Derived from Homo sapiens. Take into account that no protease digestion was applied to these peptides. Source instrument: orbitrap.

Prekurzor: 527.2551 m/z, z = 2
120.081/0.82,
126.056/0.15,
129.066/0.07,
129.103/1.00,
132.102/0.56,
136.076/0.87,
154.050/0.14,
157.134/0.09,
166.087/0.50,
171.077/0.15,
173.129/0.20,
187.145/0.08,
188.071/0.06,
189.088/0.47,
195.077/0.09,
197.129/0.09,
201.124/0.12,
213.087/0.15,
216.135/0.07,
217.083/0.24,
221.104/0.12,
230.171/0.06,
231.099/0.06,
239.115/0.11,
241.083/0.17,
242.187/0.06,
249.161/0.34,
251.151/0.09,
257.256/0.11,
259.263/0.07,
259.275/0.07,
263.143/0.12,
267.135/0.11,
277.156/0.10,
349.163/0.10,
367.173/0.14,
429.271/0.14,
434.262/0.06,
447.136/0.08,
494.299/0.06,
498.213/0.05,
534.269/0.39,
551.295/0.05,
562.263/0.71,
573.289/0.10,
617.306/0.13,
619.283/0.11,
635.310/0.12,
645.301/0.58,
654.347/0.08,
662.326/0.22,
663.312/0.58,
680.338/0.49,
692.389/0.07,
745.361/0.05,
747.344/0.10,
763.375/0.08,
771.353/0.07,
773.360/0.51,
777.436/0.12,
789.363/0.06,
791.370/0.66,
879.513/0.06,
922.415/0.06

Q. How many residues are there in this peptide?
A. Its length is 9 residues.

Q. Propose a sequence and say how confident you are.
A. (pyro)-QEALHTQML
How sure: firm

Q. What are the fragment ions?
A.
132.102: y1
213.087: a2
241.083: b2
263.143: y2
349.163: internal HTQ-H2O
367.173: internal HTQ
498.213: internal HTQM
534.269: a5
562.263: b5
645.301: b6-H2O
663.312: b6
763.375: a7
773.360: b7-H2O
791.370: b7
922.415: b8

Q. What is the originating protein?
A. Talin-1 (TLN1, Q9Y490), residues 1695 to 1703.

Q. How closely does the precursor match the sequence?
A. Calculated m/z 527.2553 implies an error of -0.4 ppm.

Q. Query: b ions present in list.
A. b2, b5, b6, b7 and b8.

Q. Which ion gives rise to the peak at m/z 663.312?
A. The signal at m/z 663.312 corresponds to b6, namely the first 6 residues (QEALHT), charge 1+.